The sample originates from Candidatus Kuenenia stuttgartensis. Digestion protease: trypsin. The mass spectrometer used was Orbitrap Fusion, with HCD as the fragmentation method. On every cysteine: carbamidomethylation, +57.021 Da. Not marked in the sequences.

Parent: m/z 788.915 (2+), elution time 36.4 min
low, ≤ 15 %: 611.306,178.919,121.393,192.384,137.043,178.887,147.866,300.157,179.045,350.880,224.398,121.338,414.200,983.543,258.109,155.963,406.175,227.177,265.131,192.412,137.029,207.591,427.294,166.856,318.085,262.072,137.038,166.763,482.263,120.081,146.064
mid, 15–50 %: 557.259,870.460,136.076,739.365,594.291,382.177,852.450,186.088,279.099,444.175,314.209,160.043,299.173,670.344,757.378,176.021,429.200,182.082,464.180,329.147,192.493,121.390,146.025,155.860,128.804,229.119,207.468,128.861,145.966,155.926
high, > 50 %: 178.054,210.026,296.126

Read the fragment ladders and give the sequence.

For the precursor at m/z 788.915 in charge state 2+, the neutral mass is 1575.815 Da.

y ladder, read from the C-terminal end, beginning with water plus a proton (19.018):
y1 182.082: +163.064 = Y
y2 296.126: +114.044 = N
y 594.291: +298.165 = a stretch that the mass alone does not identify
Step from the final y ion to the whole peptide (MH+): 982.53 = a stretch that the mass alone does not identify

Take a proton (1.007) as the start and read the b series from the N-terminus:
b2 229.119: +228.112 = a gap (could be D + L/I, or E + V, or M + P, in either order)
b3 300.157: +71.038 = A
b4 429.200: +129.043 = E
b5 557.259: +128.059 = Q
b6 670.344: +113.085 = L/I
b7 757.378: +87.034 = S
b8 870.460: +113.082 = L/I
b9 983.543: +113.083 = L/I

The steps fix (228.112 Da)AEQLSLL(298.165 Da)NY, where a mass stands for residues that they leave open. L = Leu or Ile.

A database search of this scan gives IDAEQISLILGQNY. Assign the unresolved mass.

ID accounts for the 228.112 gap (calc. 228.111).
LGQ accounts for the 298.165 gap (calc. 298.164).
Peptide mass: 1575.814 Da (calculated).

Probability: 0.99
Fragment ions: 182.082 [y1], 296.126 [y2], 594.291 [y5], 229.119 [b2], 300.157 [b3], 429.200 [b4], 557.259 [b5], 670.344 [b6], 757.378 [b7], 870.460 [b8], 983.543 [b9], 279.099 [y2-NH3], 406.175 [y3-H2O], 464.180 [y4-NH3], 739.365 [b7-H2O], 852.450 [b8-H2O], 299.173 [int(LGQ)], 314.209 [int(ISL)], 329.147 [int(AEQ)], 427.294 [int(ISLI)], 444.175 [int(DAEQ)], 136.076 [imm(Y)]